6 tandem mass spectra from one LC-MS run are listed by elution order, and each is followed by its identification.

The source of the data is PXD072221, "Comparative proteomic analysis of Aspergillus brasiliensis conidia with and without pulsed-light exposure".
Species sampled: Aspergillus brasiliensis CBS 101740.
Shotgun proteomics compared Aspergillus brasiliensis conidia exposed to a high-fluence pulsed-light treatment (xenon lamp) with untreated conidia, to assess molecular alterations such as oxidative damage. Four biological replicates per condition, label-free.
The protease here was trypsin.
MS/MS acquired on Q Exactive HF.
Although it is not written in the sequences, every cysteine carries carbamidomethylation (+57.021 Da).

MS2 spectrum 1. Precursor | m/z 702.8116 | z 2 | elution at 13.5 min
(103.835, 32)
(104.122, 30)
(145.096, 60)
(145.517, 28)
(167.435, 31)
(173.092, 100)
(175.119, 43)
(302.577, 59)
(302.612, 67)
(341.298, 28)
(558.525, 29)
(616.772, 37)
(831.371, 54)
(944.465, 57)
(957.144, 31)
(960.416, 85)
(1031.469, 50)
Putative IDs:
1) ATSNAEDEFAHGR 90%
Monoisotopic mass: 1403.6066 Da
Precursor error: +1.5 ppm
Ions assigned:
mz,ion
173.092,b2
960.416,y8
145.096,a2
831.371,y7
1031.469,y9
175.119,y1
616.772,y11++

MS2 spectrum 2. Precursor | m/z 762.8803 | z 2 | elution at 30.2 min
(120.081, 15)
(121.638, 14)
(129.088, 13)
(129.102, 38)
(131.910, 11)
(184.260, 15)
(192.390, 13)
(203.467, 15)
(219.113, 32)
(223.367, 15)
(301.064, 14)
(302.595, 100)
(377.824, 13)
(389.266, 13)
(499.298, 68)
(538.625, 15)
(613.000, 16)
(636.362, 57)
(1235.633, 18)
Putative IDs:
1) FAAGDENAIHPNIR 90%
Monoisotopic mass: 1523.7481 Da
Precursor error: -1.3 ppm
Ions assigned:
mz,ion
499.298,y4
636.362,y5
219.113,b2
1235.633,y11
120.081,immonium F

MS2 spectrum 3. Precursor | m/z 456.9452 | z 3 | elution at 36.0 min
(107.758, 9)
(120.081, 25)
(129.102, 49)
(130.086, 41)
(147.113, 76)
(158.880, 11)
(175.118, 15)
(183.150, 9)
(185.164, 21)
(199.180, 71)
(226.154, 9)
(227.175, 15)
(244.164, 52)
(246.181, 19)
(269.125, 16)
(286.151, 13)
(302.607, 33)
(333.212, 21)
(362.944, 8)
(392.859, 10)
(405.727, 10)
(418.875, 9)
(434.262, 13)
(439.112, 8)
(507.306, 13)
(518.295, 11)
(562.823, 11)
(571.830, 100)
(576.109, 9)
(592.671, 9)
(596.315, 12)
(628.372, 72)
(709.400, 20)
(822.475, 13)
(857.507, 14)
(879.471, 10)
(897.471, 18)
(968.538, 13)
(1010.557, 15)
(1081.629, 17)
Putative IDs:
1) LLERPNVLTSVK 99%
Monoisotopic mass: 1367.8136 Da
Precursor error: +0.1 ppm
Ions assigned:
mz,ion
571.830,y10++
147.113,y1
628.372,y11++
199.180,a2
129.102,y1-H2O
130.086,y1-NH3
333.212,y3
246.181,y2
227.175,b2
857.507,y8
434.262,y4
507.306,y9++
822.475,b7
286.151,internal-ER
562.823,y10-H2O++

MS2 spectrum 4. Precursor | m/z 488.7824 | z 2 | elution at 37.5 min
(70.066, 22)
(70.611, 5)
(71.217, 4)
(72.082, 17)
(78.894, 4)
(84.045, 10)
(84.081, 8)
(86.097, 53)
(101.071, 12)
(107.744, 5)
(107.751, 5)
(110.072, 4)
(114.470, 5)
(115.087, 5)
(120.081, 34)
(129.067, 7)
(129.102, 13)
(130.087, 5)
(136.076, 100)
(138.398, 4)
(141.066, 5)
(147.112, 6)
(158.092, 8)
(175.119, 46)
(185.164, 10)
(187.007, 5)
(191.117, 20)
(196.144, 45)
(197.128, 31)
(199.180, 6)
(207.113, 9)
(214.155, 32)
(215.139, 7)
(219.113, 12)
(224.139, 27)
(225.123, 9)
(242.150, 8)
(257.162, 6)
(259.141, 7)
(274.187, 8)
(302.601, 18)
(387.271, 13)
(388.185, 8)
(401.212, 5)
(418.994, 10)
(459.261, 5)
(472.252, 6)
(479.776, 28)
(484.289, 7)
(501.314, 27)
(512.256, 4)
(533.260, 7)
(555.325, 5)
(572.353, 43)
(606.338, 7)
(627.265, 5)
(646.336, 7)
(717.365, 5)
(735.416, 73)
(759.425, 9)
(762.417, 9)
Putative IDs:
1) QLYANLVR 99%
Monoisotopic mass: 975.5502 Da
Precursor error: +0.1 ppm
Ions assigned:
mz,ion
136.076,immonium Y
735.416,y6
86.097,immonium L/I
175.119,y1
572.353,y5
214.155,a2
479.776,precursor-H2O++
224.139,b2-H2O
501.314,y4
72.082,immonium V
387.271,y3
101.071,a1
84.045,immonium Q-NH3
225.123,b2-NH3
242.150,b2
388.185,b3-NH3
158.092,y1-NH3
274.187,y2
484.289,y4-NH3
257.162,y2-NH3
555.325,y5-NH3

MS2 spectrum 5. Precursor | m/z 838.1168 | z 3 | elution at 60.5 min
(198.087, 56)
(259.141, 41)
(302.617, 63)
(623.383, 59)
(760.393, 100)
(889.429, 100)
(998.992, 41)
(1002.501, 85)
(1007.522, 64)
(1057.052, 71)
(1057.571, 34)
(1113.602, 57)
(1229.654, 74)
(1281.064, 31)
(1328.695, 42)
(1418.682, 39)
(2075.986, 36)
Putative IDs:
1) GTGALVDQNTVKVNLLEGGEQTLR 90%
Monoisotopic mass: 2511.3293 Da
Precursor error: -0.3 ppm
Ions assigned:
mz,ion
760.393,y7
889.429,y8
1002.501,y9
1229.654,y11
1057.052,y19++
1007.522,y18++
1113.602,y20++
198.087,b3-H2O
1328.695,y12
998.992,y18-NH3++

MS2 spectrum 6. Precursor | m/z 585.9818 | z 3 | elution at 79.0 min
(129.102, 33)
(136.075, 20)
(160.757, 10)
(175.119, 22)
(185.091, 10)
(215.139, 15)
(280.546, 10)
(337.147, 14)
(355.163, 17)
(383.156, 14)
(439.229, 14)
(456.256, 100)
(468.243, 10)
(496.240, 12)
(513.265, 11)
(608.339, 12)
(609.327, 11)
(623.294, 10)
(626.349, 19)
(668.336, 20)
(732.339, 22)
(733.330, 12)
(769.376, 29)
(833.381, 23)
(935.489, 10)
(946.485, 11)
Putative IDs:
1) QDGVLLLALTM[Oxidation]EPPSR 90%
Monoisotopic mass: 1754.9237 Da
Precursor error: -0.1 ppm
Ions assigned:
mz,ion
456.256,y4
833.381,y7
732.339,y6
175.119,y1
668.336,y6-CH4SO
626.349,b6
215.139,internal-LT
383.156,b4-NH3
439.229,y4-NH3
608.339,b6-H2O
496.240,b5-NH3
513.265,b5
609.327,b6-NH3
185.091,internal-PS